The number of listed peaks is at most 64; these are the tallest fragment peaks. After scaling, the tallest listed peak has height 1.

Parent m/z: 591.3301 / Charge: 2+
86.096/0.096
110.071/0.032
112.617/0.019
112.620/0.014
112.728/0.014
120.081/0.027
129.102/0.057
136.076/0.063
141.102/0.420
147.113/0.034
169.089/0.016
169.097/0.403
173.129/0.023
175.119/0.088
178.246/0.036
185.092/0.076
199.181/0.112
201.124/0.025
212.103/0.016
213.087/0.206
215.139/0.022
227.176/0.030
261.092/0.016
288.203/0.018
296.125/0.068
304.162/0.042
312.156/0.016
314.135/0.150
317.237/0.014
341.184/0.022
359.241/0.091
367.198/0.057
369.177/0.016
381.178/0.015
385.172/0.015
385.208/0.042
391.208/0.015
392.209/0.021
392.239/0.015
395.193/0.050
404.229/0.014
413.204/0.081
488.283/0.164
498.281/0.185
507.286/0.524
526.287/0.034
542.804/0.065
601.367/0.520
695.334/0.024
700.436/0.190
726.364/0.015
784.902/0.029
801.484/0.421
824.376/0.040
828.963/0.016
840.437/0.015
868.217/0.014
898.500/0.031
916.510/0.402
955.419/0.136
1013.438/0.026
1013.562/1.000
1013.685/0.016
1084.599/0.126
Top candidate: PAPDTVIEALR
Estimated probability: 99%
Modified residues: none; Precursor mass error: +0.4 ppm; Matched intensity: 83%; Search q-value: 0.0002; Observed mass: 1180.646 Da
Annotated peaks: 86.096 (imm(L/I)), 141.102 (a2), 169.097 (b2), 173.129 (int(TV-CO)), 175.119 (y1), 185.092 (int(PD-CO)), 201.124 (int(TV)), 213.087 (int(PD)), 288.203 (y2), 296.125 (int(PDT-H2O)), 314.135 (int(PDT)), 359.241 (y3), 381.178 (b4), 385.172 (int(APDT)), 392.239 (y7-H2O^2), 413.204 (int(PDTV)), 488.283 (y4), 498.281 (y9-H2O^2), 507.286 (y9^2), 526.287 (int(PDTVI)), 542.804 (y10^2), 601.367 (y5), 700.436 (y6), 801.484 (y7), 898.500 (y8-H2O), 916.510 (y8), 1013.562 (y9), 1084.599 (y10)

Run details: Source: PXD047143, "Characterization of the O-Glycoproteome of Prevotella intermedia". Sampled organism(s): Prevotella intermedia ATCC 25611 = DSM 20706. Sample conditions: strain: ATCC 25611. Enzyme: trypsin. Note that the data were acquired on Orbitrap Fusion Lumos with HCD fragmentation.